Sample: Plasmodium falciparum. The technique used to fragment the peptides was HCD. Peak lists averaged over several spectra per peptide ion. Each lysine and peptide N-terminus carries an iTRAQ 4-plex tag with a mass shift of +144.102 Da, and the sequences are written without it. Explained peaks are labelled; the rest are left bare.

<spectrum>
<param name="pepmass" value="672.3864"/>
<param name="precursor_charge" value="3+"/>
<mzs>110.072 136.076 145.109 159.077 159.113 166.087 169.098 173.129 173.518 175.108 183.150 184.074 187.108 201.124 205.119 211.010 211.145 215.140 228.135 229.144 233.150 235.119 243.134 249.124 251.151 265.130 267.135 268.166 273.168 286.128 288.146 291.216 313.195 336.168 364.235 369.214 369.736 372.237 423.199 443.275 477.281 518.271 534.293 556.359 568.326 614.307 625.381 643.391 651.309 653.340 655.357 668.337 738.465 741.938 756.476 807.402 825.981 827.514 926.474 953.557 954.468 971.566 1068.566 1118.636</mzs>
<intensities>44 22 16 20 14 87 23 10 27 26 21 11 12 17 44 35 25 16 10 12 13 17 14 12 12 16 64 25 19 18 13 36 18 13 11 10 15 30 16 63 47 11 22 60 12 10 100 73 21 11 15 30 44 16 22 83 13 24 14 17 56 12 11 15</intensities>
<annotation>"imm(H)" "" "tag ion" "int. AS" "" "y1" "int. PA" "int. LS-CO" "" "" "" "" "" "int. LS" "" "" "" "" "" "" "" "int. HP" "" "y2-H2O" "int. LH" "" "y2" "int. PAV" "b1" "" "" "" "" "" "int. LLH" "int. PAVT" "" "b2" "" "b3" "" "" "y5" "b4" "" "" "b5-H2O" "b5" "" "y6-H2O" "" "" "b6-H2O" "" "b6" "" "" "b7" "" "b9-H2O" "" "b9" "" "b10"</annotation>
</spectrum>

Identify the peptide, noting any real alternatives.
QVALSLASGFLLHPAVTF
Conf.: 99%